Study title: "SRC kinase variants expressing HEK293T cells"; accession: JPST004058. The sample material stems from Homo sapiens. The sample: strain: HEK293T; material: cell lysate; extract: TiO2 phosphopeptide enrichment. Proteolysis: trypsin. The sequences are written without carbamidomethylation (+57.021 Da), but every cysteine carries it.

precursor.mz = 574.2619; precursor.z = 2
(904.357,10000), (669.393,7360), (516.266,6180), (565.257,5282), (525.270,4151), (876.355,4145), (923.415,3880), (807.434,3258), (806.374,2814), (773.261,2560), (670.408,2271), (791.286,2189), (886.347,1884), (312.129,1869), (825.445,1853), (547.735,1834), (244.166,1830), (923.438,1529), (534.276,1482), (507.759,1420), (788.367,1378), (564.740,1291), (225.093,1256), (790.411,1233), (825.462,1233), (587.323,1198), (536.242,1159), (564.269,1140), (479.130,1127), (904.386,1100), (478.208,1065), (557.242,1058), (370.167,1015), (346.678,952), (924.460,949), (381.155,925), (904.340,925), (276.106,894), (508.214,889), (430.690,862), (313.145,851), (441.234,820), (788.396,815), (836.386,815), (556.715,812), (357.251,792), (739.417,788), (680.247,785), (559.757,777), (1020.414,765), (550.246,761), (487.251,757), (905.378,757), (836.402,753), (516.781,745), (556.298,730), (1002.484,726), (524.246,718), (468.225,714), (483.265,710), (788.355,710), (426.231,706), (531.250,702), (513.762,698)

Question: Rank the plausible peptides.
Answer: SHSS(+79.97)PSQIPK [near certain]

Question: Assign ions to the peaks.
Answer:
* 244.166 = y2
* 312.129 = b3
* 357.251 = y3
* 381.155 = b4-H3PO4
* 478.208 = b5-H3PO4
* 479.130 = b4
* 525.270 = precursor-H3PO4++
* 565.257 = precursor-H2O++
* 669.393 = y6
* 773.261 = b7-H2O
* 806.374 = b8-H3PO4
* 825.445 = y8-H3PO4
* 836.386 = y7
* 886.347 = b8-H2O
* 904.357 = b8
* 923.415 = y8

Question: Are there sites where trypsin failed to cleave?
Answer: None present.